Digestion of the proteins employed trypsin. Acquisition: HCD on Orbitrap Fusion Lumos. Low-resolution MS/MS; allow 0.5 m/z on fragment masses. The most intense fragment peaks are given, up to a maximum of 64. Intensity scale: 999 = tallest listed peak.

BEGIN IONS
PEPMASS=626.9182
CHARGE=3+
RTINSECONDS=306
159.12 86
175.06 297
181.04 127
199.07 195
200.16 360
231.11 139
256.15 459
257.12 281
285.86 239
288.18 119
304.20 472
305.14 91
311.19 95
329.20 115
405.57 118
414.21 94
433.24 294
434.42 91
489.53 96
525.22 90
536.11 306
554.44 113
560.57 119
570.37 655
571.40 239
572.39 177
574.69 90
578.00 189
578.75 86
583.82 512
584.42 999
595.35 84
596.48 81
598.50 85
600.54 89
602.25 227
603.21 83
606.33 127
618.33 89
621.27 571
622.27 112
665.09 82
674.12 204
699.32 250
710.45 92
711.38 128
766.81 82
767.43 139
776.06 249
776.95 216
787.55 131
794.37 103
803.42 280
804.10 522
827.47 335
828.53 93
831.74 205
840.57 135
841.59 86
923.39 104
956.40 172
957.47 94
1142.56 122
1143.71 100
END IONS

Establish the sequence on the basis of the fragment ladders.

A precursor at m/z 626.9182 with charge 3+ means a neutral mass of 1877.733 Da.

y series, read from the C-terminus, beginning at water plus a proton (19.018):
y1 175.06: +156.04 = R
y2 304.20: +129.14 = E
y3 433.24: +129.04 = E
y4 570.37: +137.13 = H
y5 699.32: +128.95 = E
y6 827.47: +128.15 = K/Q
y7 956.40: +128.93 = E
y8 1142.56: +186.16 = W
End of the y ladder to MH+: 736.18 = a gap, not read here

For the b series, read from the N-terminus and start from a proton (1.007):
b2 200.16: +199.15 = a gap, perhaps A + K/Q
b3 329.20: +129.04 = E
b 923.39: +594.19 = a gap, not read here

Between the cleavages of b 329.20 and y 1142.56, by the precursor mass: 407.99 = a gap, not read here

Together the steps give {199.15}E{407.99}WE(K/Q)EHEER, with each open stretch written as its mass.

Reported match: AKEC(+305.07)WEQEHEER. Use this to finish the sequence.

The gap of 199.15 is AK, calculated 199.132.
The gap of 407.99 is C(+305.07), calculated 408.077.
Calculated mass 1877.731 Da; observed 1877.733 Da.

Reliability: 90%
Peak annotations:
- 175.06: y1
- 304.20: y2
- 433.24: y3
- 570.37: y4
- 285.86: y4++
- 699.32: y5
- 827.47: y6
- 414.21: y6++
- 956.40: y7
- 1142.56: y8
- 776.06: y9++
- 840.57: y10++
- 200.16: b2
- 329.20: b3
- 923.39: b5
- 311.19: b3-H2O
- 621.27: parent-H2O+++
- 159.12: imm W
- 434.42: y3 iso1
- 571.40: y4 iso1
- 828.53: y6 iso1
- 957.47: y7 iso1
- 1143.71: y8 iso1